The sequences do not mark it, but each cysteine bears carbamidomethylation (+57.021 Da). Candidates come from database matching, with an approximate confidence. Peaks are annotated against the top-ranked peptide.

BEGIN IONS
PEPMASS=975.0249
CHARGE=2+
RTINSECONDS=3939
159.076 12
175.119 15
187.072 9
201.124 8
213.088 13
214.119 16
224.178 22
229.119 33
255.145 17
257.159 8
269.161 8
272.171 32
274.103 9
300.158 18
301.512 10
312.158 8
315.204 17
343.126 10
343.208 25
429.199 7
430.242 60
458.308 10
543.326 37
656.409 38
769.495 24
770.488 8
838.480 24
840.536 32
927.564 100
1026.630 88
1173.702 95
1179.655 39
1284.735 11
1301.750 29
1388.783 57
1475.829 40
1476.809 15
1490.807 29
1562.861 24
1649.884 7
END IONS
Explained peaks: y1 (175.12), y2 (272.17), y3 (343.21), y4 (430.24), y5 (543.33), y6 (656.41), y7 (769.50), y8 (840.54), y9 (927.56), y10 (1026.63), y11 (1173.70), y12 (1301.75), y13 (1388.78), y14 (1475.83), y15 (1562.86), y16 (1649.88), b2 (229.12), b3 (300.16), y2-NH3 (255.15), y12-NH3 (1284.74), a2 (201.12), int AS (159.08), int DA (187.07), int DAS (274.10)
Candidates: {"IDASSSSQFVSALLLSAPR": "very strong"}
Modifications: none
Elemental formula: C85H141N23O29
Calculated monoisotopic mass: 1948.0266 Da
Mass error: +4.5 ppm
Backbone bonds with an ion: 17 of 18
Protein: 3-phosphoshikimate 1-carboxyvinyltransferase (aroA, A0ABY6IEF2)
Position in protein: 184-202
Precursor neutral mass: 1948.035 Da
Residues whose order the peaks leave open: I1-D2

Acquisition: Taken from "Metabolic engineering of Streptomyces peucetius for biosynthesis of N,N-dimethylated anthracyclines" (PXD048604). Organism(s): Streptomyces peucetius subsp. caesius. Cleavage enzyme: trypsin. Run on Q Exactive HF, fragmented with HCD.